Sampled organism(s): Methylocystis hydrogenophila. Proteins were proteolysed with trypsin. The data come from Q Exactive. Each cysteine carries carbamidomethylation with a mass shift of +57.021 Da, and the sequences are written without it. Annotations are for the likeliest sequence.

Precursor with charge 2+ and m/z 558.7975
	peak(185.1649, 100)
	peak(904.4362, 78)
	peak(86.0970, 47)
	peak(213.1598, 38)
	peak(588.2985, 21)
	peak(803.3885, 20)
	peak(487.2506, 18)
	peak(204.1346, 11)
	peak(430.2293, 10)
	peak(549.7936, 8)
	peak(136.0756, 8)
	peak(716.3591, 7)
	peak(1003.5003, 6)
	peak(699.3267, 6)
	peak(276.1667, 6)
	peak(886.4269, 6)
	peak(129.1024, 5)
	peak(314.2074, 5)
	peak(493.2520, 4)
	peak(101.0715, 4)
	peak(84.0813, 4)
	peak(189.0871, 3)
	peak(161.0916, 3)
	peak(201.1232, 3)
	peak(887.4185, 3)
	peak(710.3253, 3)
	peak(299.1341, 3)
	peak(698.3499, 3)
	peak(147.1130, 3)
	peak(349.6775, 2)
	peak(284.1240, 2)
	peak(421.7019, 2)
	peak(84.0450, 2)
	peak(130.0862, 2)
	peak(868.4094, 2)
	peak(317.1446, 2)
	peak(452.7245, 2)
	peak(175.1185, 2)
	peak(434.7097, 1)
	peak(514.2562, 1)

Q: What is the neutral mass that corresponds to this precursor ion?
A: M = (m/z − 1.00728) × 2 = 1115.580 Da.

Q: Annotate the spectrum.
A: y1 (147.11), y2 (204.13), y4 (430.23), y5 (487.25), y6 (588.30), y7 (716.36), y8 (803.39), y9 (904.44), y9++ (452.72), y10 (1003.50), b2 (213.16), b3 (314.21), y1-H2O (129.10), y1-NH3 (130.09), y7-H2O (698.35), y7-NH3 (699.33), y7-H2O++ (349.68), y9-H2O (886.43), y9-NH3 (887.42), y10-H2O++ (493.25), a2 (185.16), precursor-H2O++ (549.79), int. TS-CO (161.09), int. TS (189.09), int. VT (201.12), int. GPE (284.12), int. TSQ-H2O (299.13), int. TSQ (317.14), imm E-H2O (84.05), imm K-NH3 (84.08), imm L/I (86.10), imm Q (101.07)

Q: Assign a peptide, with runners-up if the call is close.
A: LVTSQTGPEGK
Confidence: 0.99

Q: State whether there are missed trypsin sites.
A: It has none.

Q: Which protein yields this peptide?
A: Succinate--CoA ligase [ADP-forming] subunit beta (sucC_2, A0A9W6GXD5, Methylocystis echinoides), residues 81 to 91 (shared; other genes: 1).

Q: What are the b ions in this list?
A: b2 and b3.

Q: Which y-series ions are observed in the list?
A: y1, y2, y4, y5, y6, y7, y8, y9 and y10.